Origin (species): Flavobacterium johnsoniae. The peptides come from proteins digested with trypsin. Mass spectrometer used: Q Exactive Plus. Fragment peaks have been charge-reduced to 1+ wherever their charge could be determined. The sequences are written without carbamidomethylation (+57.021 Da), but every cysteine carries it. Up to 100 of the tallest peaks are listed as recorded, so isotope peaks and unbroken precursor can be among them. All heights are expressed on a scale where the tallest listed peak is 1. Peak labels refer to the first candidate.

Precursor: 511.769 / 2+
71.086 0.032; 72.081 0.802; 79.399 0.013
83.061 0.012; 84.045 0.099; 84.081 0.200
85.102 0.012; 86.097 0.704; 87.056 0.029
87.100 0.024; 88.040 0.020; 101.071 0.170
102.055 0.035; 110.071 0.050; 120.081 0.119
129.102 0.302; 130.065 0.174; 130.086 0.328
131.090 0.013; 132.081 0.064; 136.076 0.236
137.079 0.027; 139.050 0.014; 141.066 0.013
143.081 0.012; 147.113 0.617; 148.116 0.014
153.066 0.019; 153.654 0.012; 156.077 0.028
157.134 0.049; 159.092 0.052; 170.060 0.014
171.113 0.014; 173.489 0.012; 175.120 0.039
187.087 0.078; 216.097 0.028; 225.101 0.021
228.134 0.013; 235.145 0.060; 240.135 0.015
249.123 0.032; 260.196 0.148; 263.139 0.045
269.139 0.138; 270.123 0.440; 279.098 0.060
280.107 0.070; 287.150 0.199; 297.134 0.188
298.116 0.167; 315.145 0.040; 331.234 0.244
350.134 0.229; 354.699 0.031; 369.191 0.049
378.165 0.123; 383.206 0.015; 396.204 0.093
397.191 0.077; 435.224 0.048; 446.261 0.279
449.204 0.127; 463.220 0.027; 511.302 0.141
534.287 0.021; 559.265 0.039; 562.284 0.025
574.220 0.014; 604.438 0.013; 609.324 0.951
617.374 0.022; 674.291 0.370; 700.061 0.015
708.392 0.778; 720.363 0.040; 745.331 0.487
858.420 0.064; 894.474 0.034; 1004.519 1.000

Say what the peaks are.
72.081 (imm(V)) | 84.045 (imm(Q-NH3)) | 84.081 (imm(K-NH3)) | 86.097 (imm(L/I)) | 87.100 (imm(L/I) 13C) | 88.040 (imm(D)) | 101.071 (a1) | 129.102 (y1-H2O) | 130.086 (y1-NH3) | 131.090 (y1-NH3 13C) | 136.076 (imm(Y)) | 137.079 (imm(Y) 13C) | 147.113 (y1) | 148.116 (y1 13C) | 159.092 (imm(W)) | 235.145 (internal-VY-CO) | 260.196 (y2) | 263.139 (internal-VY) | 279.098 (internal-YD) | 287.150 (a2) | 297.134 (b2-H2O) | 298.116 (b2-NH3) | 315.145 (b2) | 331.234 (y3) | 350.134 (internal-YDA) | 354.699 (y6 2+) | 378.165 (internal-VYD) | 396.204 (b3-H2O) | 397.191 (b3-NH3) | 446.261 (y4) | 449.204 (internal-VYDA) | 463.220 (internal-YDAI) | 559.265 (b4-H2O) | 609.324 (y5) | 674.291 (b5-H2O) | 708.392 (y6) | 745.331 (b6-H2O) | 858.420 (b7-H2O) | 894.474 (y7)

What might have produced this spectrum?
QWVYDAIK
How sure: 99%

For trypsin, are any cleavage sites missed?
The peptide contains none.